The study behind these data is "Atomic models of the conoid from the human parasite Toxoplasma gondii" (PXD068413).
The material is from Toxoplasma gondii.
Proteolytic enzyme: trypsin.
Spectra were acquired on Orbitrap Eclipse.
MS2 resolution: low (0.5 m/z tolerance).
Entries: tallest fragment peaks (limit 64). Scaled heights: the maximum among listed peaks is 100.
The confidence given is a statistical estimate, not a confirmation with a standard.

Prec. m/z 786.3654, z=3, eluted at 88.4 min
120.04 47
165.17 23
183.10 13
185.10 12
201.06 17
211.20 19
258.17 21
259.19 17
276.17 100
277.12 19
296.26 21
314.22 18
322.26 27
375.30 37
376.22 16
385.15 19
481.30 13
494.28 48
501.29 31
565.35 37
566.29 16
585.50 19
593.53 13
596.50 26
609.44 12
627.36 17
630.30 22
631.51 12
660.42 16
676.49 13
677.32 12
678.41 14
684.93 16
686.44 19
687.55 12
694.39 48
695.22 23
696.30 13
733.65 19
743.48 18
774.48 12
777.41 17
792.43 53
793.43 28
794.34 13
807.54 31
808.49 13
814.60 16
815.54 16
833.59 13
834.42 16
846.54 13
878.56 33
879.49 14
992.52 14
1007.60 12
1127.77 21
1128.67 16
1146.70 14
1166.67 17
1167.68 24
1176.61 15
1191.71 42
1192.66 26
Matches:
* FQVPLTFM[+15.9949]ADPSEALEAGDM[+15.9949]R | almost certain, 99%
Mods: oxidation on M8 and oxidation on M20
Calculated monoisotopic mass: 2356.0715 Da
Error: +1.2 ppm
Matched intensity: 49%
Bond coverage: 13 of 20
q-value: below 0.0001
Source protein: Endonuclease/exonuclease/phosphatase family protein (TGME49_293190, A0A125YFF2)
Location: 638-658
Precursor neutral mass: 2356.074 Da
Stretches of unproven order: F1-Q2, P4-L5, M8-D10, P11-S12, G18-D19, M20-R21
Explained peaks:
120.04: immonium F
258.17: b2-H2O+
276.17: b2+
322.26: y2+
375.30: b3+
494.28: y4+
565.35: y5+
566.29: y5+ isotope
585.50: b5+
596.50: y11++
686.44: b6+
694.39: y6+
695.22: y6+ isotope
807.54: y7+
808.49: y7+ isotope
815.54: b7-H2O+
833.59: b7+
878.56: y8+
879.49: y8+ isotope
1007.60: y9+
1166.67: b10+
1191.71: y11+
1192.66: y11+ isotope